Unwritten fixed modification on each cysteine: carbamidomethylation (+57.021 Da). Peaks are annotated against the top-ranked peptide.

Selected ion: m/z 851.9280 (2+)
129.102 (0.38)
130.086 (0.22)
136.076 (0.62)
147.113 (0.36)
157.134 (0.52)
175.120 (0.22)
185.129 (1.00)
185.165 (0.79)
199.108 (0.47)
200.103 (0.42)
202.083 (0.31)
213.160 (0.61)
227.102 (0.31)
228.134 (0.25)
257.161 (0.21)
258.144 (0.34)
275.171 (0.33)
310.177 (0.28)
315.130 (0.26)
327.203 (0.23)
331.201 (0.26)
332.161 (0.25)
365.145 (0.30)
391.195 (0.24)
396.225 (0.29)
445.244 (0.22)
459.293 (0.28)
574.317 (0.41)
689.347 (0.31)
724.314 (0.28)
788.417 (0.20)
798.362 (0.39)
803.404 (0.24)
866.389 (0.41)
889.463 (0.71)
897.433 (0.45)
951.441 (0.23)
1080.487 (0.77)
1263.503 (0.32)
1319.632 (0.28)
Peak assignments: y1-H2O (129.102), y1-NH3 (130.086), y1 (147.113), a2 (157.134), b2 (185.129), y2-H2O (257.161), y2-NH3 (258.144), y2 (275.171), internal AQD (315.130), y4 (459.293), y5 (574.317), y6 (689.347), y7 (788.417), y8 (889.463), b9-H2O (897.433), y12 (1319.632)
Ranked matches:
  LAAQDDSITVDDAIQK (secure)
PTMs: none
Molecular formula: C71H119N19O29
Calculated mass: 1701.8421 Da
Precursor error: -0.4 ppm
Share of listed intensity explained: 42%
Bond coverage: 9 of 15
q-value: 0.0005
Measured neutral mass: 1701.841 Da

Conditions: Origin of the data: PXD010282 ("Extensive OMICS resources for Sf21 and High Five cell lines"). Organisms in this study: Spodoptera frugiperda and Trichoplusia ni. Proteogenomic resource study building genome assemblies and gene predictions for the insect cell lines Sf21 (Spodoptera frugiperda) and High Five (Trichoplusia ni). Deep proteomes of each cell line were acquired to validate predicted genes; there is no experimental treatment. Conditions of this sample: strain: Sf21; material: cells; extract: tryptic peptides, high pH reversed-phase prefractionated; method: MaxQuant Andromeda peak list, HCD FTMS. Proteins were subjected to digestion with trypsin. Fragment peaks have been charge-reduced to 1+ wherever their charge could be determined.